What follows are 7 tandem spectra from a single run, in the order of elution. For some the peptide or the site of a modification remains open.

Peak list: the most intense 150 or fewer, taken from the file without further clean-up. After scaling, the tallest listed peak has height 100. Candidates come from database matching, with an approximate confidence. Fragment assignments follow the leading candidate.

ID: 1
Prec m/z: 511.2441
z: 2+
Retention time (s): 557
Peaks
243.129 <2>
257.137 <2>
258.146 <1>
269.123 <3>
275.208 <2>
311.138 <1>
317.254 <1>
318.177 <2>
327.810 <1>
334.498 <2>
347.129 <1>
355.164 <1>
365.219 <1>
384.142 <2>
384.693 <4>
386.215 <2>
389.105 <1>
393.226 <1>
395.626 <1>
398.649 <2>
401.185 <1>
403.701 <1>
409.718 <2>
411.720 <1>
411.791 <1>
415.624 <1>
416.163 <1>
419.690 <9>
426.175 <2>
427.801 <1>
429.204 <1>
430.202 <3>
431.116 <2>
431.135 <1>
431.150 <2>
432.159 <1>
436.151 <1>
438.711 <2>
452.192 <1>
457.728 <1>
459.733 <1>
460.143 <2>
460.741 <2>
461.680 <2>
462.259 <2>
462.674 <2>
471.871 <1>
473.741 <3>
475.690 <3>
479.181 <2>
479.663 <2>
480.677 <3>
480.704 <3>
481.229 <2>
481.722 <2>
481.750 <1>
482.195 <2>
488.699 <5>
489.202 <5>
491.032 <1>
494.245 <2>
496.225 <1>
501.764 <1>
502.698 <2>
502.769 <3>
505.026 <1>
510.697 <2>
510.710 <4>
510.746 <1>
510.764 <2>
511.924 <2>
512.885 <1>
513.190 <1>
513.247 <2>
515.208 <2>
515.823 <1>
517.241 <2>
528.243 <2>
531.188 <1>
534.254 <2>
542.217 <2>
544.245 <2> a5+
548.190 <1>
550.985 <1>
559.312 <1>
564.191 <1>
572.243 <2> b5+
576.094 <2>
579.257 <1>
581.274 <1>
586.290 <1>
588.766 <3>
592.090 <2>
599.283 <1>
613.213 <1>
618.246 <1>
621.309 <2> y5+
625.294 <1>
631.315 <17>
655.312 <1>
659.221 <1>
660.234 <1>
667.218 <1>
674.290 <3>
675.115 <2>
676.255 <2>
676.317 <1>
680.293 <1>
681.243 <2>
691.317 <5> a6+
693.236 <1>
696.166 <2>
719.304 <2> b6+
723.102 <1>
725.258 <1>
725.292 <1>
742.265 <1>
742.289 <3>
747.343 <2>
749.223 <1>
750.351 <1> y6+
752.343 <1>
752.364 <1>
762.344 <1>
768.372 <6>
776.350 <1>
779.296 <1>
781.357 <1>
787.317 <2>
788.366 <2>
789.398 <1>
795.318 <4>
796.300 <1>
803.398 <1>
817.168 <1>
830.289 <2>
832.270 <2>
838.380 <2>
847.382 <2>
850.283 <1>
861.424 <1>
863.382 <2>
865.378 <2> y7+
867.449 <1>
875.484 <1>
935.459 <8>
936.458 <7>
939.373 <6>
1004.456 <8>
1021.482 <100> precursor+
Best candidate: RDENGFQR (prob. 0.85)
Chemical formula: C41H64N16O15
Calculated monoisotopic mass: 1020.4737 Da
Protein match: TonB-dependent outer membrane receptor ChvT (chvT, A0A0H3CCA6)
Species: Caulobacter vibrioides
Neutral mass: 1020.474 Da

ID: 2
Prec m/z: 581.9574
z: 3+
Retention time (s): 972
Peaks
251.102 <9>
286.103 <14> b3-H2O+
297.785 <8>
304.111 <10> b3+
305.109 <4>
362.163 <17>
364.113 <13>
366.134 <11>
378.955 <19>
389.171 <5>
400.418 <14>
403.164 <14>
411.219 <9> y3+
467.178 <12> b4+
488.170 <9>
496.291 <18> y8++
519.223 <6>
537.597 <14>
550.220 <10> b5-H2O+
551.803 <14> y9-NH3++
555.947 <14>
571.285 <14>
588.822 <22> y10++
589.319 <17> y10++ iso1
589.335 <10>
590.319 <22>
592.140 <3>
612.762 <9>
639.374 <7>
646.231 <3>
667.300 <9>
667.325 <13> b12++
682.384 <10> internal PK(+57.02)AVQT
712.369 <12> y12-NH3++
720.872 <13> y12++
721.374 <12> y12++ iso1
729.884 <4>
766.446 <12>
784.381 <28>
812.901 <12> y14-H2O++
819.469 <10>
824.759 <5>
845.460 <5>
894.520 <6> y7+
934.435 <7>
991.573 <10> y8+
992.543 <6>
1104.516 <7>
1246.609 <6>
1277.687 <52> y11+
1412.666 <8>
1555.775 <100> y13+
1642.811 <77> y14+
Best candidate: TSDYTGQPK(+57.02)AVQTYK (prob. 0.70)
Neutral mass: 1742.850 Da

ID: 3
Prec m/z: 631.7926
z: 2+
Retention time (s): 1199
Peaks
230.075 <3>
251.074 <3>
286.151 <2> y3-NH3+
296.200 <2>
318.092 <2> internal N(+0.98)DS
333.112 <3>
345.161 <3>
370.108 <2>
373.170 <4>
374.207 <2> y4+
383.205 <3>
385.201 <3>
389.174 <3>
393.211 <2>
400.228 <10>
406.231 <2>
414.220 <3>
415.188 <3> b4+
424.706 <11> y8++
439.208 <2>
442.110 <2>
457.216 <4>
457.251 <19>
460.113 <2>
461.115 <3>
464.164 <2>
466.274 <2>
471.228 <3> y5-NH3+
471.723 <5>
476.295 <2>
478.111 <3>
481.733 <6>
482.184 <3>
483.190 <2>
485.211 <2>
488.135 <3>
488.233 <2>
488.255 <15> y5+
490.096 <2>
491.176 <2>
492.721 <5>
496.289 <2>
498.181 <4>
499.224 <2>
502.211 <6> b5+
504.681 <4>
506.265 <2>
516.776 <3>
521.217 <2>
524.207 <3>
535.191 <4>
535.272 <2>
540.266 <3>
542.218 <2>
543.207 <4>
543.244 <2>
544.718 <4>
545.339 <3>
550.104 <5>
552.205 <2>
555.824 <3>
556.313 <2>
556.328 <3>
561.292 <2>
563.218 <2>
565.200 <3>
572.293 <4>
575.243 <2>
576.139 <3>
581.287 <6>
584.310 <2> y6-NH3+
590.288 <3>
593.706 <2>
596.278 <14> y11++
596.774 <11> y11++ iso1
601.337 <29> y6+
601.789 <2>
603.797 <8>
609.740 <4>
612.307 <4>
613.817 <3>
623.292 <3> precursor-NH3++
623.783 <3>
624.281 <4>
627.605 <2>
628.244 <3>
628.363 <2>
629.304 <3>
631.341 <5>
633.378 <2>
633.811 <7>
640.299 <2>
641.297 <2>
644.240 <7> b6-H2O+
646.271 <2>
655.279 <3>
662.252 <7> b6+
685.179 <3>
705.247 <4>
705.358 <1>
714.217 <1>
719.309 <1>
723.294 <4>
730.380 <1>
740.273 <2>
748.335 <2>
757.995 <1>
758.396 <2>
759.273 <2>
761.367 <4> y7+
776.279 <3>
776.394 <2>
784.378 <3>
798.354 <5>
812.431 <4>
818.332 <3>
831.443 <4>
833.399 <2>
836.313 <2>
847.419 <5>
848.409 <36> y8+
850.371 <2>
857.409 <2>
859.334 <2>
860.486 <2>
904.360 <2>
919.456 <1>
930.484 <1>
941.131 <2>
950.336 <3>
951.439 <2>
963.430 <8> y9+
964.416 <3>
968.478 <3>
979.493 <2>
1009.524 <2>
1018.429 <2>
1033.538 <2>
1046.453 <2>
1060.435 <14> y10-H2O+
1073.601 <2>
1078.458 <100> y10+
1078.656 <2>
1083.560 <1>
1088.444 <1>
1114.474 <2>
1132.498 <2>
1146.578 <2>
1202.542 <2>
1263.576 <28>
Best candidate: AIN(+0.98)DSC(+57.02)LNAGAR (prob. 0.99)
Chemical formula: C49H83N17O20S
Calculated monoisotopic mass: 1261.5721 Da
Protein match: Cell shape-determining protein MreB (mreB, A0A0H3C7V4)
Species: Caulobacter vibrioides
Neutral mass: 1261.571 Da

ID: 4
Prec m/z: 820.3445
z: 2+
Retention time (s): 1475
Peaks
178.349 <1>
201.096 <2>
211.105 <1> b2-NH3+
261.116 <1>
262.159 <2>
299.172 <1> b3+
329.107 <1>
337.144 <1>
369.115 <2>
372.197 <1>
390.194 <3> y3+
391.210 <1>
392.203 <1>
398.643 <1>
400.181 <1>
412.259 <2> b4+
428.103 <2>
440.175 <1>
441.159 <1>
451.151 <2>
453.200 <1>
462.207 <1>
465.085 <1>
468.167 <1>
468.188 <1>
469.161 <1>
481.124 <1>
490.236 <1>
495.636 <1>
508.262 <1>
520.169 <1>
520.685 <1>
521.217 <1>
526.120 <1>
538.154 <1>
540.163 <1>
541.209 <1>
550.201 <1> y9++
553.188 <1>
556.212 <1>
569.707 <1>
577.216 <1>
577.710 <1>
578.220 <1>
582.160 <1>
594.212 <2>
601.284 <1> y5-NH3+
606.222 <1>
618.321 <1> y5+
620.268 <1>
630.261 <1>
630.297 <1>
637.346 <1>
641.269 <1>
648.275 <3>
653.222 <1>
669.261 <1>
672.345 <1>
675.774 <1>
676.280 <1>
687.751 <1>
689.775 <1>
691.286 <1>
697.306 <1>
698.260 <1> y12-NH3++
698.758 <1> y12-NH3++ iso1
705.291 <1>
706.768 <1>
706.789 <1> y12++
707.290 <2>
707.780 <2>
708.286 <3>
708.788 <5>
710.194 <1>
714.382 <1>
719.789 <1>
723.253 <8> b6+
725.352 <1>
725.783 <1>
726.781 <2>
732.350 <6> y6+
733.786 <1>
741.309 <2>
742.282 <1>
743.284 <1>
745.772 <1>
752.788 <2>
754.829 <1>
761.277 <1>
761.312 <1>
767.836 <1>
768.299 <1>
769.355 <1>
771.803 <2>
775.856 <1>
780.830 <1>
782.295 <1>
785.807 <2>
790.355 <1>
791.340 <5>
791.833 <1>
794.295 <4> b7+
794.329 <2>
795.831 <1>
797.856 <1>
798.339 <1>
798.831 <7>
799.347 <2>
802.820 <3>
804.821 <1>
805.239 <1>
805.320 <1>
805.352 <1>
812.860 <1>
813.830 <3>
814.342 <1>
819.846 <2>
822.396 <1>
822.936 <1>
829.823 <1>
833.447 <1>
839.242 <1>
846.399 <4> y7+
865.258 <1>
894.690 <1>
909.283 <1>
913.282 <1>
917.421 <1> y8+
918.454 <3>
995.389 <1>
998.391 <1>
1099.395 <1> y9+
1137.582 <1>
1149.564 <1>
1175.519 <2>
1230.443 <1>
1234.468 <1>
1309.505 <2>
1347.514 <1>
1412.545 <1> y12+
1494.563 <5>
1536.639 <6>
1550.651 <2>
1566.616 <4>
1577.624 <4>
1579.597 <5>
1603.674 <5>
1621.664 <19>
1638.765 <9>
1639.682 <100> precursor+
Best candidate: VQALEEANNDLENK + an iron(III) ion in place of three protons (+52.911 Da) (site open) (prob. 0.40)
Neutral mass: 1638.674 Da

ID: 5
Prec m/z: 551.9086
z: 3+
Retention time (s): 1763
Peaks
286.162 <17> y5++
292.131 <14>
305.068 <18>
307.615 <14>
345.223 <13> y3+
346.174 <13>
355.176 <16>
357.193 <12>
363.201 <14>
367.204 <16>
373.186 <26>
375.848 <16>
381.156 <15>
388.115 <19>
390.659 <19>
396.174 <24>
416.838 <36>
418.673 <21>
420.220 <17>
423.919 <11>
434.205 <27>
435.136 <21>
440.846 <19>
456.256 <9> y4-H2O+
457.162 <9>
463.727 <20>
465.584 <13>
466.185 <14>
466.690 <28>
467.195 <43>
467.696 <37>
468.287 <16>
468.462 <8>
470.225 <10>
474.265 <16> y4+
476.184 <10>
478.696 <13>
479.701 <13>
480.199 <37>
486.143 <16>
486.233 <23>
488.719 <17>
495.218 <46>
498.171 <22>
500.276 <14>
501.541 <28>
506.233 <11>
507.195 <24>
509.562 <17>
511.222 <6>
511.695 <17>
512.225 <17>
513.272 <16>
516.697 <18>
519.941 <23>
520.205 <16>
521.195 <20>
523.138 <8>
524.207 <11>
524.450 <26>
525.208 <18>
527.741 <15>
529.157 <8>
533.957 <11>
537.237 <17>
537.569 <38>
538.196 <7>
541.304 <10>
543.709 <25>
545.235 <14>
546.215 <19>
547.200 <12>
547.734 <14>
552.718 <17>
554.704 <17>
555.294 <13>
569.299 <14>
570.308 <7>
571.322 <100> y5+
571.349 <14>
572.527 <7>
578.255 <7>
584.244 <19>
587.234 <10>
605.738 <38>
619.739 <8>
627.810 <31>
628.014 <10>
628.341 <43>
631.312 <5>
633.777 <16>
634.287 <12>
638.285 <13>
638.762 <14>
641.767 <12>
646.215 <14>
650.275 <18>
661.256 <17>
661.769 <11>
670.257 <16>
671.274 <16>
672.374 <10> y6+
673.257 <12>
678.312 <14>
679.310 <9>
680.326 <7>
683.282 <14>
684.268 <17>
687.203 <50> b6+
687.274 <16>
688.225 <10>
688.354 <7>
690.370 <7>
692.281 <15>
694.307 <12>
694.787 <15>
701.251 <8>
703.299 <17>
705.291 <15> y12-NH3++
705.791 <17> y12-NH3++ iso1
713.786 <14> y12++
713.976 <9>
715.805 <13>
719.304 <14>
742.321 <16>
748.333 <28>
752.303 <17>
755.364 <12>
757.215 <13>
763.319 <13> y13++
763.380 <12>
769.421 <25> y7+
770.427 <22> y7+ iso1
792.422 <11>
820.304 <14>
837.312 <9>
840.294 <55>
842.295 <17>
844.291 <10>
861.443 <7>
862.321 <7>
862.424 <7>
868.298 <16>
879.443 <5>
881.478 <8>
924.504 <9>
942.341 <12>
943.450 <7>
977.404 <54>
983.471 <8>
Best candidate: AGVQYDPTPTPEIGR and an iron(III) ion in place of three protons (+52.911 Da), position not fixed by the fragments (prob. 0.40)
Neutral mass: 1652.704 Da

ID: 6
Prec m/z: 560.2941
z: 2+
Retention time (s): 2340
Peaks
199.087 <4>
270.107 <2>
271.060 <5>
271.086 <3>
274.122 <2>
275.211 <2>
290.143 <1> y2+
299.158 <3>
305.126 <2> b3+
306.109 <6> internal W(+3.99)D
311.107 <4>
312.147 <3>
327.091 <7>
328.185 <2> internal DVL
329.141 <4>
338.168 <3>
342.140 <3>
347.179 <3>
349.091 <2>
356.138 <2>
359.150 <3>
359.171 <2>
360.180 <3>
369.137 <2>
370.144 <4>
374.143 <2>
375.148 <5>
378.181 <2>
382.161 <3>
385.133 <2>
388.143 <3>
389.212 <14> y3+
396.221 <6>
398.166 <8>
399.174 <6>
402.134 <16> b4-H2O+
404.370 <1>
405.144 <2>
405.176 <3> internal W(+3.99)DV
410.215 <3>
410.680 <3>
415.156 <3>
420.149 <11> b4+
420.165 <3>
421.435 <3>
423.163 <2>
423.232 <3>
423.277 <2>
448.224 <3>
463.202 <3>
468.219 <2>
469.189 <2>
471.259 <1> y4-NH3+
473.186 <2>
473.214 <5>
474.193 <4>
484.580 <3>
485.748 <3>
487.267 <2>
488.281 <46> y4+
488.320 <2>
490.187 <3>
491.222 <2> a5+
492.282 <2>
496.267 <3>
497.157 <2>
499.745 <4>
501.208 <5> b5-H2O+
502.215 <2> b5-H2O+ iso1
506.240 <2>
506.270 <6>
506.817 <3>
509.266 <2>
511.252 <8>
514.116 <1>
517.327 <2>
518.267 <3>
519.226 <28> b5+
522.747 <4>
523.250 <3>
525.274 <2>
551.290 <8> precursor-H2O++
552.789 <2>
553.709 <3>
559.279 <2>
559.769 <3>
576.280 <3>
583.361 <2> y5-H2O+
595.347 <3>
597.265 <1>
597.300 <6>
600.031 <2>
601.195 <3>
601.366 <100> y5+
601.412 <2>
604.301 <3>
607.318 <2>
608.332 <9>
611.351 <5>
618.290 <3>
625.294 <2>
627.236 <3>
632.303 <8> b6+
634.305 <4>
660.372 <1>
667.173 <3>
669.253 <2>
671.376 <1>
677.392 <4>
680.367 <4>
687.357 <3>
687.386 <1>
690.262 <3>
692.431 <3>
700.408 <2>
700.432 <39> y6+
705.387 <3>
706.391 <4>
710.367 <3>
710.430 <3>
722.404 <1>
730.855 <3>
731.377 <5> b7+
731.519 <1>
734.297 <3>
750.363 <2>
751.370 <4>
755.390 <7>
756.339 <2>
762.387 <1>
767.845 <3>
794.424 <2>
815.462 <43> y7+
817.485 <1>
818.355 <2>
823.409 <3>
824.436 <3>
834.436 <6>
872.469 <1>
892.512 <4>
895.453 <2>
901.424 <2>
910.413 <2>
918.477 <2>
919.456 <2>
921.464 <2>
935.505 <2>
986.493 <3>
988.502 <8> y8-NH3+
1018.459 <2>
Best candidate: GGW(+3.99)DVLVVDR (prob. 0.90)
Chemical formula: C49H78N14O16
Calculated monoisotopic mass: 1118.5720 Da
Protein match: Two-component response regulator (CCNA_02845, A0A0H3CD88)
Species: Caulobacter vibrioides
Neutral mass: 1118.574 Da

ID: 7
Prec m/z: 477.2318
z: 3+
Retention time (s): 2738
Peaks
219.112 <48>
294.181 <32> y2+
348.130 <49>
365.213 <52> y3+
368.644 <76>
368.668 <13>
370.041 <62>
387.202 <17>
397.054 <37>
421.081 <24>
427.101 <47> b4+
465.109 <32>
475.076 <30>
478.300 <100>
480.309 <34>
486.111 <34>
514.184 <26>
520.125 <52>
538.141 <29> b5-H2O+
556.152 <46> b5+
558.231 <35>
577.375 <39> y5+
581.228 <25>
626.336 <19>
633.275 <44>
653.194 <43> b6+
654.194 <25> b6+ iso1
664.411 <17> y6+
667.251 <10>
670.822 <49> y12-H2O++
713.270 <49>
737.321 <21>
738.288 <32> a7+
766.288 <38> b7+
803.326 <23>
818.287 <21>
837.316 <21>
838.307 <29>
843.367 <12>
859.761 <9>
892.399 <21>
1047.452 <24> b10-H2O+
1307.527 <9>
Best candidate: ASDEEPLSVLAFK and an aluminium ion in place of three protons (+23.958 Da), position not fixed by the fragments (prob. 0.90)
Protein match: Elongation factor G (fusA, B8H414)
Species: Caulobacter vibrioides
Neutral mass: 1428.674 Da

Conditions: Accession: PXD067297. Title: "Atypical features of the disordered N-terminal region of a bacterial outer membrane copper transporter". This one is from Caulobacter vibrioides NA1000. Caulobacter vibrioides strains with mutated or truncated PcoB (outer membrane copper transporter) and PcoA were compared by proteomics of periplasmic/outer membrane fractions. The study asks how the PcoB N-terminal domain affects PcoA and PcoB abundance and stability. Sample conditions: strain: NA1000; medium: PYE. Enzyme used for proteolysis: trypsin. The data come from timsTOF Pro.